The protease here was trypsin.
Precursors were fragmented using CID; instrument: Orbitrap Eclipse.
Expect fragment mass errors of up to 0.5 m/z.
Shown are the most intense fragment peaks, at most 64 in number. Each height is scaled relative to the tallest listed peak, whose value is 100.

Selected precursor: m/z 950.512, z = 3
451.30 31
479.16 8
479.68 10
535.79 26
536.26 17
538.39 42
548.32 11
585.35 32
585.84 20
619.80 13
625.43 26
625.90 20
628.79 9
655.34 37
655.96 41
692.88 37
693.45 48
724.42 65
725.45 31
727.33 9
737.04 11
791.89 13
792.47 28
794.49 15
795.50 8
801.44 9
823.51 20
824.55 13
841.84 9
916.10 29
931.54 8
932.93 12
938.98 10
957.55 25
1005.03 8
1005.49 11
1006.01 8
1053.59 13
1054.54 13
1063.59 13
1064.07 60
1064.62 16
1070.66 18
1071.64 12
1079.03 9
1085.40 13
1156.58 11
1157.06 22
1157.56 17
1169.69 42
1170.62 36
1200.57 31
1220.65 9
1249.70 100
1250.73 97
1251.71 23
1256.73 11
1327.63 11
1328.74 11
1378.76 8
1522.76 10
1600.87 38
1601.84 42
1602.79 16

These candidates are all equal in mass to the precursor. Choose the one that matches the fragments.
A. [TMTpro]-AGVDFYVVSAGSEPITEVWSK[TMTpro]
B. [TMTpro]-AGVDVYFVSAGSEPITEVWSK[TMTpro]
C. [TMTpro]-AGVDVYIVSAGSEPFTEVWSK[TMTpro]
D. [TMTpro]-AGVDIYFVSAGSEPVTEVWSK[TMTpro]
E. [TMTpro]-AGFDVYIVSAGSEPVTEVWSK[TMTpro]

E, sequence [TMTpro]-AGFDVYIVSAGSEPVTEVWSK[TMTpro].

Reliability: confident, 99%
Matched peaks:
1249.70: y(8)
1250.73: y(8) M+1
724.42: y(3)
538.39: y(2)
1169.69: b(8)
1601.84: b(13) M+1
1600.87: b(13)
655.34: b(10)-H2O++
692.88: b(11)++
1170.62: b(8) M+1
585.35: b(8)++
1200.57: b(20)++
725.45: y(3) M+1
451.30: y(1)
625.43: y(8)++
957.55: b(6)
823.51: y(4)
1070.66: b(7)
794.49: b(5)
1063.59: b(18)++
791.89: b(13)-H2O++
1054.54: b(18)-H2O++
1053.59: y(6)
824.55: y(4) M+1
1071.64: b(7) M+1
1156.58: b(19)++
1327.63: b(10)
1328.74: b(10) M+1
1256.73: b(9)
1522.76: y(11)
1005.03: b(17)-H2O++
1378.76: y(9)
795.50: b(5) M+1